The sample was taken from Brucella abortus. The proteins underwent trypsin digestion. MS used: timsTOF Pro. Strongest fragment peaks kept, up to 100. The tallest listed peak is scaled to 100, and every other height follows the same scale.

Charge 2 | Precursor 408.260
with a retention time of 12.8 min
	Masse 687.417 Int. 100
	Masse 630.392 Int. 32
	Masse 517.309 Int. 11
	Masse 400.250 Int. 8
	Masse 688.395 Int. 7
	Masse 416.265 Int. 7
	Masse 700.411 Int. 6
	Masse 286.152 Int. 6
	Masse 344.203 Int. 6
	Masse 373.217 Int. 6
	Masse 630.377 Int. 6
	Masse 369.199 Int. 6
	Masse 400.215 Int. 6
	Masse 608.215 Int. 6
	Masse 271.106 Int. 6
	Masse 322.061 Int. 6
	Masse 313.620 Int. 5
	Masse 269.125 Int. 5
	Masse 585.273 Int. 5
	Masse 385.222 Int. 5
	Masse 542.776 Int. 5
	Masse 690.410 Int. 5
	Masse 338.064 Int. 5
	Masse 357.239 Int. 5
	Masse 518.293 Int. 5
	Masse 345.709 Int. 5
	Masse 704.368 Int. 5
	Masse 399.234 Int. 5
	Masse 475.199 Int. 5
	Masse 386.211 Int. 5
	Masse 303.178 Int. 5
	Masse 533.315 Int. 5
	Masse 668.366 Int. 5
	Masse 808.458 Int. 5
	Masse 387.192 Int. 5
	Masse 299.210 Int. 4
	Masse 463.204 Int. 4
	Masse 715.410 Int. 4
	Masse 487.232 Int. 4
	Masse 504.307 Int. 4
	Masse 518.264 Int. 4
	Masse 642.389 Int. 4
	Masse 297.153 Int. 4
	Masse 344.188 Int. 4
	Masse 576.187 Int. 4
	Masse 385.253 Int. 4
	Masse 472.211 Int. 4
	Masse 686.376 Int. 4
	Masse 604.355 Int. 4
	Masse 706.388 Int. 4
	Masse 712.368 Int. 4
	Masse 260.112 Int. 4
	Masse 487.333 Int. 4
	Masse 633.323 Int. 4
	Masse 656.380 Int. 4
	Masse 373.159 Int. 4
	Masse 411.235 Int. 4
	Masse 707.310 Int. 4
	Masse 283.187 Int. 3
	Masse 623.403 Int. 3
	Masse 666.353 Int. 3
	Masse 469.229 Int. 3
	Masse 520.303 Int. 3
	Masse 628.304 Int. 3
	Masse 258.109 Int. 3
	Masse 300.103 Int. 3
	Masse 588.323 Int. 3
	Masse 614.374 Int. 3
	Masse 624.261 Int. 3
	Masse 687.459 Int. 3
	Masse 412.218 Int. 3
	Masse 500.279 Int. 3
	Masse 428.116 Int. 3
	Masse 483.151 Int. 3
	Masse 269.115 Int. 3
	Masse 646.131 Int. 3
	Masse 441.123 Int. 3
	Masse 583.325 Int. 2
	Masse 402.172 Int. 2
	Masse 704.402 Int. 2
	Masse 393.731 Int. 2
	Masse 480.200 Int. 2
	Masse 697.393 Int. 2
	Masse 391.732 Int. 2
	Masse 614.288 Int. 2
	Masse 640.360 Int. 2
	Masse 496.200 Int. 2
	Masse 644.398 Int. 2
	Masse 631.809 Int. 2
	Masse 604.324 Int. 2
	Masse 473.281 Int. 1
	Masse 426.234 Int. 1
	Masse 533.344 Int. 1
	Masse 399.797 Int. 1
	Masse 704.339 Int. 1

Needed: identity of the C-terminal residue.
Arginine, written R.

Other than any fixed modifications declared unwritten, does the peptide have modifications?
Modifications to report: none.

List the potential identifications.
* KGLTLQR	99%

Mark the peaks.
y(2)+: 303.178
y(3)+: 416.265
y(4)+: 517.309
y(5)+: 630.392
y(6)+: 687.417
b(3)+: 299.210
b(4)+: 400.250
y(2)-NH3+: 286.152
y(3)-NH3+: 399.234
y(4)-NH3+: 500.279

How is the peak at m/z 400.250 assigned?
The ion observed at m/z 400.250 is b(4)+. It represents the first 4 residues (KGLT), charge 1+.

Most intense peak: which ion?
Identity of m/z 687.417: y(6)+ - the last 6 residues (GLTLQR), charge 1+.

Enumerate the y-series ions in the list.
y2, y3, y4, y5 and y6.

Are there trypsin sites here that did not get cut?
After K1; 1 in total.